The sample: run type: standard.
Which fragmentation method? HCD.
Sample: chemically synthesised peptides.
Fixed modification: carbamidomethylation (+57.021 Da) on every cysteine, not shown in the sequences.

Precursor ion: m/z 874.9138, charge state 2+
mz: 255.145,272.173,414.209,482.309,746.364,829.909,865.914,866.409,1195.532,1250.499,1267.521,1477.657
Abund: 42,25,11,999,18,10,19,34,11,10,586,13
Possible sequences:
1. GAERSFCCALDPLPR, probable, 90%
PTMs: only the fixed ones | Monoisotopic mass: 1747.8134 Da | Precursor mass error: -0.2 ppm | Bond coverage: 4 of 14 | Neutral mass: 1747.813 Da
Explained peaks: y4+ (482.31); b11+ (1267.52); y2-NH3+ (255.15); prec-NH3++ (866.41); y2+ (272.17); prec-H2O++ (865.91); y12++ (746.36); b13+ (1477.66); b4+ (414.21); b11-NH3+ (1250.50)